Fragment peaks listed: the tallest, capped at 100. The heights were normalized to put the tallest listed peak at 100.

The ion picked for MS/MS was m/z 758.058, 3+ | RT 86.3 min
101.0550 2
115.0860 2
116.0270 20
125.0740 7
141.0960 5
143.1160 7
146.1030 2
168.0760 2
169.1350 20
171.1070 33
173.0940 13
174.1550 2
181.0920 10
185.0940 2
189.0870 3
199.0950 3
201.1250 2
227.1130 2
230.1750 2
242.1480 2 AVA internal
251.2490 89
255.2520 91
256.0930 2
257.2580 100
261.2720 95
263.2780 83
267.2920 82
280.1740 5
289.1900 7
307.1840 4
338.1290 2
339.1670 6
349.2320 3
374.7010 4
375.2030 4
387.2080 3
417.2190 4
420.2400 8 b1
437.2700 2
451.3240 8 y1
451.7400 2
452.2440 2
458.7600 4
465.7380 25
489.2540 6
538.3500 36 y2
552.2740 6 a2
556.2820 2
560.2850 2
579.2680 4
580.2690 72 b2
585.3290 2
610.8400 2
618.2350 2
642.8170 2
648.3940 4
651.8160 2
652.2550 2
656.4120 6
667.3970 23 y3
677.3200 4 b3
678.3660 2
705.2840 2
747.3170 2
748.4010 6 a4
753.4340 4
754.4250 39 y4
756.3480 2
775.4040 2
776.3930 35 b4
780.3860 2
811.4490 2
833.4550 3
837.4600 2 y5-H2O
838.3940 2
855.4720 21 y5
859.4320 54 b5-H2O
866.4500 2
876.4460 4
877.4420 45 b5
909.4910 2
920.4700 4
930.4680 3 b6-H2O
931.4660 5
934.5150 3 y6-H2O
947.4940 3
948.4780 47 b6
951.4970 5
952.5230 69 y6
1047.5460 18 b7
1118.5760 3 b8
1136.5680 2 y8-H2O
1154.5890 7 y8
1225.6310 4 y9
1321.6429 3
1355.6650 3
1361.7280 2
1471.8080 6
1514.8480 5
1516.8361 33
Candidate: [+304.2071]-DC[+57.0215]PVTAVASDPTSESK[+304.2071]
Certainty: confident, 99%
Bond coverage: 14 of 15
Neutral mass: 2271.152 Da

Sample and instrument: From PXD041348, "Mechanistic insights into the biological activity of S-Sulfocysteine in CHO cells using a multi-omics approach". The origin of the sample is Cricetulus griseus. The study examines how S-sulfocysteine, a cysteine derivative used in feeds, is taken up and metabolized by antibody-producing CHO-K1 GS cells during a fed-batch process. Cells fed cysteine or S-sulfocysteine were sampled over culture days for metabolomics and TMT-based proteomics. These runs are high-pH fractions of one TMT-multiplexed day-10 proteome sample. Experimental condition: run type: fraction series; strain: CHO-K1 GS; material: cells; extract: tryptic peptides, high pH reversed-phase fraction; fraction: fraction 1. The digest was prepared with trypsin. Spectra from timsTOF Pro.